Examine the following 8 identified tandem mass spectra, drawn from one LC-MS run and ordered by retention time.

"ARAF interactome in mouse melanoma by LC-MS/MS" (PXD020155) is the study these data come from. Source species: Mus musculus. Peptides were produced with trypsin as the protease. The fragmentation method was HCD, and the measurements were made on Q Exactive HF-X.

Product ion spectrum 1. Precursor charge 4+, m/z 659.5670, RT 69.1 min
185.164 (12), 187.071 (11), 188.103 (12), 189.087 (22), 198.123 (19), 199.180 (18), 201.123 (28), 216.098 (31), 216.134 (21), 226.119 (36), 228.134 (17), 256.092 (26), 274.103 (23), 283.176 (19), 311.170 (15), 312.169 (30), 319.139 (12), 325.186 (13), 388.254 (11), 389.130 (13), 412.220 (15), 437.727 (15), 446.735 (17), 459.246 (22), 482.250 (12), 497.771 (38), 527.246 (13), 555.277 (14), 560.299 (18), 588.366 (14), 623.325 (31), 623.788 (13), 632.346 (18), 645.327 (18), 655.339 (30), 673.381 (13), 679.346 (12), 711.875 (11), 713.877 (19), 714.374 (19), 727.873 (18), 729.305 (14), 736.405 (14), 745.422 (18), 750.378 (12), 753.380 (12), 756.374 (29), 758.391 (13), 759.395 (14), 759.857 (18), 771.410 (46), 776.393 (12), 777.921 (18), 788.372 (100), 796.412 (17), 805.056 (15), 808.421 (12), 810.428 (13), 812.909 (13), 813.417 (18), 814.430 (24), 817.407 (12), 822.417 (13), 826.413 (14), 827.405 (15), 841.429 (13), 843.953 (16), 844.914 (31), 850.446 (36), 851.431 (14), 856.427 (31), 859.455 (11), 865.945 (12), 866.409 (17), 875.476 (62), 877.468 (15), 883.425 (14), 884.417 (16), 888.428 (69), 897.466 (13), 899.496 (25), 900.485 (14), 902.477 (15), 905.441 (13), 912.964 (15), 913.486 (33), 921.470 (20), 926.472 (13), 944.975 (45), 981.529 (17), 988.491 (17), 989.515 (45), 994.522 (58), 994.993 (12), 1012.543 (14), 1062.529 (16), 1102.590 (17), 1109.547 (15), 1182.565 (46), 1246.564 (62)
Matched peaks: 228.134 is int IGG | 256.092 is b3-H2O | 274.103 is b3 | 389.130 is int SDAD | 459.246 is y3 | 623.788 is y9 2+ | 645.327 is y4 | 729.305 is b8-H2O | 756.374 is y13-CH4SO 2+ | 759.857 is y12 2+ | 788.372 is y13 2+ | 844.914 is y14 2+ | 856.427 is y15-CH4SO 2+ | 888.428 is y15 2+ | 905.441 is y6 | 944.975 is y16 2+ | 994.522 is y17 2+ | 1182.565 is y9-CH4SO | 1246.564 is y9
Proposed sequence: ASDADSTVLSIGGSKPEDM[Oxidation]LWFHR
Confidence: 99%
Other possibilities: none
Precursor mass error: +0.2 ppm
Order not shown by the fragments: A1-D3, A4-T7, G13-K15, P16-D18, M19-L20, F22-R24

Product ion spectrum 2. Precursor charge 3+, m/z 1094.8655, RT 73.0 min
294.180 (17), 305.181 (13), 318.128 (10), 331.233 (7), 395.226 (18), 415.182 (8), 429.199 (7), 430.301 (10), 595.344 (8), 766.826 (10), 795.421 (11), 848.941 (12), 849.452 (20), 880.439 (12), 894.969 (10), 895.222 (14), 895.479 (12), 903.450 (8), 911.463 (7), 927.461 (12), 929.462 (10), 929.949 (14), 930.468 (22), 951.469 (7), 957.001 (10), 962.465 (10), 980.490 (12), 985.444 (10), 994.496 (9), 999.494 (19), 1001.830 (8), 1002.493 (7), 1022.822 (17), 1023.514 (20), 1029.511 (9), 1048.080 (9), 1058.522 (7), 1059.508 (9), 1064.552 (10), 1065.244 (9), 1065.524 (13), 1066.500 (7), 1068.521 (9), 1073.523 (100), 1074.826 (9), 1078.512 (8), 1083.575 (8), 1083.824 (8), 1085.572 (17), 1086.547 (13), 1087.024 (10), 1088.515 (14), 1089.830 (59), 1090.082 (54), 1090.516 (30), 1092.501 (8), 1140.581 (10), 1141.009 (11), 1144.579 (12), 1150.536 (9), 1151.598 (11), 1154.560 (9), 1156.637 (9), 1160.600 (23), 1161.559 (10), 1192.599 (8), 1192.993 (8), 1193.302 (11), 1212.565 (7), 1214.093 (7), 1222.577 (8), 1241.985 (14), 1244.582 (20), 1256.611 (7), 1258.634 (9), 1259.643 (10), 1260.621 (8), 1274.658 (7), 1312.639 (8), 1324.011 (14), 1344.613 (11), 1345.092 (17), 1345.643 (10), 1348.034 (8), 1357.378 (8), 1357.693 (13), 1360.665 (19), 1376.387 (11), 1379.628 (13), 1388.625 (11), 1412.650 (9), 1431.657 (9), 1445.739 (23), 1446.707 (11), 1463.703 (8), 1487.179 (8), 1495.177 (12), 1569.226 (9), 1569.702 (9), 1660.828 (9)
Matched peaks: 294.180 is y2 | 318.128 is b3 | 395.226 is y3 | 595.344 is y5 | 795.421 is y7 | 1073.523 is precursor-CH4SO 3+ | 1244.582 is b22 2+ | 1344.613 is b24 2+ | 1360.665 is b12 | 1379.628 is b25-NH3 2+
Proposed sequence: TDTLFVLPSRDDATPVRDEPM[Oxidation]DAESITFK
Confidence: 90%
Other possibilities: none
Precursor mass error: -0.5 ppm
Order not shown by the fragments: T1-T3, L4-D12, A13-D22, A23-E24, S25-I26, F28-K29

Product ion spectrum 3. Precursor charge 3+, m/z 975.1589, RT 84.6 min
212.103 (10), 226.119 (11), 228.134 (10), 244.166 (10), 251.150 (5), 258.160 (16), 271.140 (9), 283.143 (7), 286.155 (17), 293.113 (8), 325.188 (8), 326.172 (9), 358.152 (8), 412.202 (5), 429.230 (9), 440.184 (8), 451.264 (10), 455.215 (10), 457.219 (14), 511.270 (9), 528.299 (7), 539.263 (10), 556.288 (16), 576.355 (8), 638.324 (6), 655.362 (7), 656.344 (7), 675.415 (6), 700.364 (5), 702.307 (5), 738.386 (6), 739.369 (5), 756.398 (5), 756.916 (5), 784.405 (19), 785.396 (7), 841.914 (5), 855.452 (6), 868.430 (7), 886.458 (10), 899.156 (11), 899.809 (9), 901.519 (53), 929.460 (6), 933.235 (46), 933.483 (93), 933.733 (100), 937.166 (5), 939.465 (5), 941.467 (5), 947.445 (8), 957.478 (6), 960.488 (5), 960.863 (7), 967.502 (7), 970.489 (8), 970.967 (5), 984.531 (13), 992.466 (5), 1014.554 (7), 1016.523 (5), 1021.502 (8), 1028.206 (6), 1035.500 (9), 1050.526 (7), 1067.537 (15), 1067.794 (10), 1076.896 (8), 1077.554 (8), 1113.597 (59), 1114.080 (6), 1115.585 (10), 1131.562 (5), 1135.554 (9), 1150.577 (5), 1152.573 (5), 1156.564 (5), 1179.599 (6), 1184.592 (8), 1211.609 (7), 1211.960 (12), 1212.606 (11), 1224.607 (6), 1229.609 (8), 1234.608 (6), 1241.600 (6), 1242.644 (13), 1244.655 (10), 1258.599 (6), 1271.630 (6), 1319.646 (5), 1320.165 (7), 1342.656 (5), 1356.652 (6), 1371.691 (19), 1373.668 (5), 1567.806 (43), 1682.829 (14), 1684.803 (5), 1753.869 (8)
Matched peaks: 258.160 is a2 | 271.140 is int GNV | 286.155 is b2 | 326.172 is int PVE | 358.152 is int WGN | 451.264 is y8 2+ | 455.215 is int PVEE | 457.219 is b4 | 539.263 is b5-NH3 | 556.288 is b5 | 576.355 is y5 | 638.324 is b6-NH3 | 655.362 is b6 | 656.344 is int PEVMAK | 675.415 is y6 | 738.386 is b7-H2O | 739.369 is b7-NH3 | 756.398 is b7 | 784.405 is y14 2+ | 841.914 is y15 2+ | 868.430 is y16-H2O 2+ | 901.519 is y8 | 967.502 is b9-NH3 | 970.489 is y17 2+ | 1113.597 is y10 | 1152.573 is b10-H2O | 1184.592 is y21 2+ | 1224.607 is b11-NH3 | 1242.644 is y11 | 1319.646 is y24 2+ | 1356.652 is b12 | 1371.691 is y12 | 1567.806 is y14 | 1682.829 is y15 | 1753.869 is y16
Proposed sequence: VWGNVVTVEWADPVEEPDPEVMAKVK
Confidence: 99%
Other possibilities: none
Precursor mass error: +2.6 ppm
Order not shown by the fragments: V1-W2, G3-N4, V8-E9, P13-V14, P17-D18, P19-E20, M22-K26

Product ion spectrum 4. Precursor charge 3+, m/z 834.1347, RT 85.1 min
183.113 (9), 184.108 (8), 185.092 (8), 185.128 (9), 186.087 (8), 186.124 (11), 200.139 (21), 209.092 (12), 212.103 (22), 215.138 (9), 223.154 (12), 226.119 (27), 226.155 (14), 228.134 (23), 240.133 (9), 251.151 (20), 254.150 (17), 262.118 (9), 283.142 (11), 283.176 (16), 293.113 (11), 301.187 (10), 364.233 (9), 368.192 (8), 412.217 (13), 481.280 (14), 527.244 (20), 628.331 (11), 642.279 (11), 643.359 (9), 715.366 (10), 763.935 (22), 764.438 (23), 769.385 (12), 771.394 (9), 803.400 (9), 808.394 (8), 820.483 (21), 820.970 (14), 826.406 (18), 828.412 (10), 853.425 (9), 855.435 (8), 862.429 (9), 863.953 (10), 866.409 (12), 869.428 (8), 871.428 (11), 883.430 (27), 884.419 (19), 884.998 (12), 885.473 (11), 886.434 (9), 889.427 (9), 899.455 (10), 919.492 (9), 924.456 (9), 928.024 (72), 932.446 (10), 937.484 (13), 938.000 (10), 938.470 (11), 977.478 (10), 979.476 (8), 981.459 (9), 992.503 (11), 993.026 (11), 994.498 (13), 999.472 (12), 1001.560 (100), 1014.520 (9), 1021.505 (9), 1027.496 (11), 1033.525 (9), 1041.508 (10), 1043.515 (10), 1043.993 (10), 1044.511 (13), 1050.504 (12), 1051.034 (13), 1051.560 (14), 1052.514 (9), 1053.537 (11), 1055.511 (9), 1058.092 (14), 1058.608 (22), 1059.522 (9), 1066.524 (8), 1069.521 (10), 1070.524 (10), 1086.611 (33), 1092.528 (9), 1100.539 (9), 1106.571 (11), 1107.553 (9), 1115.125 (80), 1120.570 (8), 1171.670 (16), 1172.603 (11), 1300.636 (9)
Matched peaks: 228.134 is int LGG | 254.150 is b3-H2O | 368.192 is b5-H2O | 481.280 is b6-H2O | 643.359 is y11 2+ | 715.366 is b8-H2O | 763.935 is y13 2+ | 764.438 is y13 2+ iso1 | 820.483 is y14 2+ | 928.024 is y16 2+ | 993.026 is y17-NH3 2+ | 1001.560 is y17 2+ | 1058.092 is y18 2+ | 1086.611 is y19 2+ | 1115.125 is y20 2+ | 1171.670 is y21 2+
Proposed sequence: GTLGGLFSQILQGEDIVRERAIK
Confidence: 90%
Other possibilities: none
Precursor mass error: +0.5 ppm
Order not shown by the fragments: G1-T2, S8-Q9, L11-Q12, G13-K23

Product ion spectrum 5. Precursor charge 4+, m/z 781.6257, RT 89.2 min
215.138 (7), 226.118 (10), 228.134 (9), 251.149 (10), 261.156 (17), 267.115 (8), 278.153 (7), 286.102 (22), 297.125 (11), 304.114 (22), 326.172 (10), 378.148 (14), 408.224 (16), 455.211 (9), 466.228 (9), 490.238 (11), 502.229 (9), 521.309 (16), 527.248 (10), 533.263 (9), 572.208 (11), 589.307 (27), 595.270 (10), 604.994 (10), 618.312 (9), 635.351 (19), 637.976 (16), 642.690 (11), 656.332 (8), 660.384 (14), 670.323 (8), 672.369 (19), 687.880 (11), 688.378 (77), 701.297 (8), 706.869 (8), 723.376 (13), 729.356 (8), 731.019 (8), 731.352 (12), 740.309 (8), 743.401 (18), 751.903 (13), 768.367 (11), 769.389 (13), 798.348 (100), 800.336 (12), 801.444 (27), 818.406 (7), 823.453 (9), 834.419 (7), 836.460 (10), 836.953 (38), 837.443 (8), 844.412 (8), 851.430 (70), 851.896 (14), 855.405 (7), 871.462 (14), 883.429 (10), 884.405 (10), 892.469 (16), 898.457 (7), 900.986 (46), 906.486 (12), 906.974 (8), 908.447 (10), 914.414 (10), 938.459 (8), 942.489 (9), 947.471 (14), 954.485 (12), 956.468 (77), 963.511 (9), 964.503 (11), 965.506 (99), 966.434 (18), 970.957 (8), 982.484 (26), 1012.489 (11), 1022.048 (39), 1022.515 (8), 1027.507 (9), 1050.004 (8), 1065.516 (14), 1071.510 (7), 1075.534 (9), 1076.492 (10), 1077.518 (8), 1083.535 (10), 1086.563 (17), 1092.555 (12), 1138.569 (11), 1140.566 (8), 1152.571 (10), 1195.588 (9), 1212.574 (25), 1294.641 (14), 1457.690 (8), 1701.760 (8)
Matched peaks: 326.172 is int PID | 455.211 is int EPID | 466.228 is y4 | 490.238 is b4 | 533.263 is b9-H2O 2+ | 589.307 is b5 | 595.270 is y5 | 637.976 is y16 3+ | 660.384 is a6 | 688.378 is b6 | 723.376 is y6 | 729.356 is y12 2+ | 834.419 is b7-NH3 | 836.460 is y7 | 851.430 is b7 | 947.471 is y8-NH3 | 954.485 is a8 | 956.468 is y16 2+ | 964.503 is y8 | 982.484 is b8 | 1012.489 is y17-NH3 2+ | 1065.516 is b9-H2O | 1071.510 is y18 2+ | 1075.534 is y9-NH3 | 1083.535 is b9 | 1092.555 is y9 | 1212.574 is b10 | 1294.641 is y11 | 1457.690 is y12 | 1701.760 is y14
Proposed sequence: RGFEVVYMTEPIDEYCVQQLKEFDGK
Confidence: 99%
Other possibilities: none
Precursor mass error: +0.3 ppm
Order not shown by the fragments: R1-E4, P11-I12, D13-E14, C16-V17, F23-K26

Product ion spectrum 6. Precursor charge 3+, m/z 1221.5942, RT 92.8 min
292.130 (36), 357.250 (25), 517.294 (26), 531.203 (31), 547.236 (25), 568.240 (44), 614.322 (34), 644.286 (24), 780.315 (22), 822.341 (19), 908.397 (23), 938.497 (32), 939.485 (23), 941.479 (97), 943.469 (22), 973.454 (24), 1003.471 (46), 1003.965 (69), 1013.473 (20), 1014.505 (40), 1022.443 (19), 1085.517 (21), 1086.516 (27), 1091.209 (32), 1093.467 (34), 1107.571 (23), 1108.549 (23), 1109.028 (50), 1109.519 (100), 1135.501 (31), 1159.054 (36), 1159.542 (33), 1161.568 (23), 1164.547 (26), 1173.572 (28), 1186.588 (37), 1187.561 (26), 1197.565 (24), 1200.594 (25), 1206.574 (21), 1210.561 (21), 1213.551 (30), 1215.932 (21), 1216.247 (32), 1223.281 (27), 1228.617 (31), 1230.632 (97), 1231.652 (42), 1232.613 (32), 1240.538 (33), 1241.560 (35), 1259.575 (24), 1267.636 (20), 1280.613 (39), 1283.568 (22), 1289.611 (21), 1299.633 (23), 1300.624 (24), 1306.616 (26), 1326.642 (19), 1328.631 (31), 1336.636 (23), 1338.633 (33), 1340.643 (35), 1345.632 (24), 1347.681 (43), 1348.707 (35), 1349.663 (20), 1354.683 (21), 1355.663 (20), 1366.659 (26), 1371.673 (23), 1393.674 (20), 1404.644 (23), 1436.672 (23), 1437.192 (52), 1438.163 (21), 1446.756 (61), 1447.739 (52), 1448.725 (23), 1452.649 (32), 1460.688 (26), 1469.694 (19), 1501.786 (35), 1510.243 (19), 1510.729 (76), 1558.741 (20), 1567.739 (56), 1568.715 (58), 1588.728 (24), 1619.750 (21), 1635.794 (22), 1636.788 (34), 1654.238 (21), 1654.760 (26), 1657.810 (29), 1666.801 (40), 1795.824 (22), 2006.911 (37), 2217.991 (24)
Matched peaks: 357.250 is y3 | 531.203 is b5 | 644.286 is b6 | 973.454 is b9-H2O | 1003.471 is y17 2+ | 1003.965 is y17 2+ iso1 | 1109.028 is y19 2+ | 1215.932 is precursor-NH3 3+ | 1336.636 is y23 2+ | 1347.681 is b12 | 1446.756 is b13 | 1452.649 is y12 | 1510.243 is y26 2+ | 1666.801 is y14
Proposed sequence: ATNDEIFSILKDVPNPNQVDDDDEGFRFNPLK
Confidence: 90%
Other possibilities: none
Precursor mass error: +1.9 ppm
Order not shown by the fragments: A1-E5, F7-I9, L10-D12, P14-N15, P16-Q18, V19-D20, D21-N29, P30-K32

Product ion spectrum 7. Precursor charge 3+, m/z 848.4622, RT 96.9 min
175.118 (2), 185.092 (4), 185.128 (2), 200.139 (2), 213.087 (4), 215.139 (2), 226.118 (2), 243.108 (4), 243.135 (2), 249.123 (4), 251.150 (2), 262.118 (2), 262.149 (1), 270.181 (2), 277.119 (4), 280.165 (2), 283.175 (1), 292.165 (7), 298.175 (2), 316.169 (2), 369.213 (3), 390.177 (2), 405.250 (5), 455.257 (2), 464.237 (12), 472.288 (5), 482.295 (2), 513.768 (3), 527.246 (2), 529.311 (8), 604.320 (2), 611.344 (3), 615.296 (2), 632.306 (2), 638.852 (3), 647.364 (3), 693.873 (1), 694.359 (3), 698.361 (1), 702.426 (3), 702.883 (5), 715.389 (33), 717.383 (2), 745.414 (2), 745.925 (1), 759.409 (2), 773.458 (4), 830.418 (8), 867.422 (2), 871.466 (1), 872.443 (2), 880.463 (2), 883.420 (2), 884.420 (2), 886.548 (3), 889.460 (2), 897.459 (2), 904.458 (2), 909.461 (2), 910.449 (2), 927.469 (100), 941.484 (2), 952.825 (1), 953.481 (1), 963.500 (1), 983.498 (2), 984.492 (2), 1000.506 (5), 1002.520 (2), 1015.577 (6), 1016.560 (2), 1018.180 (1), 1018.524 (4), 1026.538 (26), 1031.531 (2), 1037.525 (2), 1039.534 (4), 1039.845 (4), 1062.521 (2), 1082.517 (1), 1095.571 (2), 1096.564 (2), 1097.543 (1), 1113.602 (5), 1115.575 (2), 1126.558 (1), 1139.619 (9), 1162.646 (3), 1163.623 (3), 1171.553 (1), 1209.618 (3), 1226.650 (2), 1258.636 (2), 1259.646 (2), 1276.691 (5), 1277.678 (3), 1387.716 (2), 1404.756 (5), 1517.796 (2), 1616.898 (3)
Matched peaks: 175.118 is y1 | 185.092 is int PS | 185.128 is int LA | 213.087 is int PD | 215.139 is int LE-CO | 243.108 is int NQ | 243.135 is int LE | 249.123 is int EF-CO | 262.118 is int FN | 262.149 is y2 | 277.119 is int EF | 280.165 is int LPS-H2O | 292.165 is b2 | 298.175 is int LPS | 369.213 is int PSLA | 390.177 is int FNQ | 405.250 is b3 | 455.257 is y4-NH3 | 464.237 is y8 2+ | 472.288 is y4 | 482.295 is int PSLAL | 513.768 is y9 2+ | 529.311 is y5 | 611.344 is int PSLALE | 638.852 is b11 2+ | 693.873 is b12-H2O 2+ | 694.359 is b12-NH3 2+ | 698.361 is y6-NH3 | 702.426 is b6 | 702.883 is b12 2+ | 715.389 is y6 | 759.409 is b13 2+ | 773.458 is b7 | 830.418 is y7 | 886.548 is b8 | 909.461 is y8-H2O | 910.449 is y8-NH3 | 927.469 is y8 | 1015.577 is b9 | 1026.538 is y9 | 1139.619 is y10 | 1162.646 is b10 | 1259.646 is b11-NH3 | 1276.691 is b11 | 1387.716 is b12-NH3 | 1404.756 is b12 | 1616.898 is b14
Proposed sequence: YKLPSLALEFNQIVPDWGPISR
Confidence: 99%
Other possibilities: none
Precursor mass error: +2.5 ppm
Order not shown by the fragments: Y1-K2, P4-L6, P19-I20

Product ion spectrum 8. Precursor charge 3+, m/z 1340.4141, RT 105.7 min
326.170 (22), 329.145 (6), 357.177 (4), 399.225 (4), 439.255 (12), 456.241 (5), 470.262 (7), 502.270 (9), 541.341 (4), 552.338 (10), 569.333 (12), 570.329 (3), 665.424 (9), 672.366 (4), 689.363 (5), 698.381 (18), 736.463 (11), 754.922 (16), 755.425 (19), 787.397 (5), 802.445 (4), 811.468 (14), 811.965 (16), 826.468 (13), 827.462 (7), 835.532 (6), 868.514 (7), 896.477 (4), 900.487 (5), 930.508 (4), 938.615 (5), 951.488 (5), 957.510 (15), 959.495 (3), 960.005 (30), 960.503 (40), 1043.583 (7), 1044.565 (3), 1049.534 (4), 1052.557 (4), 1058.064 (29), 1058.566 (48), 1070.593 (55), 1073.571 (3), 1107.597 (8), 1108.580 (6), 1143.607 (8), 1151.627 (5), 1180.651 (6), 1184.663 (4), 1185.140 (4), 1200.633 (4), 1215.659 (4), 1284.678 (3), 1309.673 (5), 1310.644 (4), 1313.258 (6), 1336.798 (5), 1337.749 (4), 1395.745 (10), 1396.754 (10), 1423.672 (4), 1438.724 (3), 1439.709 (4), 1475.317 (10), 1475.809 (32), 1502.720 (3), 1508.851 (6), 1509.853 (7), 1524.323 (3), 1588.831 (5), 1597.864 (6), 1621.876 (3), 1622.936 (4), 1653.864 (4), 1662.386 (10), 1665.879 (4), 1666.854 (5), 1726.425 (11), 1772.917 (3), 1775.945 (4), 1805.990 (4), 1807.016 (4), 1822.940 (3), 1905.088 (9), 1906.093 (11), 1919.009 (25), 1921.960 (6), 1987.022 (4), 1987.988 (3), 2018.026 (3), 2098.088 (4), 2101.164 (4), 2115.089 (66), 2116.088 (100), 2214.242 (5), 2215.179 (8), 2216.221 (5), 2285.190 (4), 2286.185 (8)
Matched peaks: 326.170 is int PLD | 357.177 is int NIE | 399.225 is b4 | 439.255 is int IPLD | 470.262 is b5 | 502.270 is int KEMI | 552.338 is int PLDLL | 569.333 is b6 | 665.424 is int PLDLLL | 689.363 is y5 | 698.381 is b13 2+ | 754.922 is b14 2+ | 755.425 is b14 2+ iso1 | 802.445 is y6 | 811.468 is b15 2+ | 811.965 is b15 2+ iso1 | 826.468 is b8 | 930.508 is y7 | 951.488 is y16-NH3 2+ | 957.510 is b9 | 960.005 is y16 2+ | 960.503 is y16 2+ iso1 | 1043.583 is y8 | 1049.534 is y18-NH3 2+ | 1058.064 is y18 2+ | 1058.566 is y18 2+ iso1 | 1070.593 is b10 | 1107.597 is y19 2+ | 1180.651 is y9 | 1309.673 is y10 | 1395.745 is b13 | 1396.754 is b13 iso1 | 1438.724 is y11 | 1475.317 is y26 2+ | 1475.809 is y26 2+ iso1 | 1508.851 is b14 | 1509.853 is b14 iso1 | 1665.879 is y13 | 1905.088 is b18 | 1906.093 is b18 iso1 | 1919.009 is y16 | 2098.088 is y18-NH3 | 2115.089 is y18 | 2116.088 is y18 iso1 | 2285.190 is y20 | 2286.185 is y20 iso1
Proposed sequence: GILDAVKEMIPLDLLLAVPVPGVNIEEHLQLRQEEK
Confidence: 99%
Other possibilities: none
Precursor mass error: +0.7 ppm
Order not shown by the fragments: G1-D4, K7-E8, P11-D13, P19-V20, P21-V23, N24-I25, R32-K36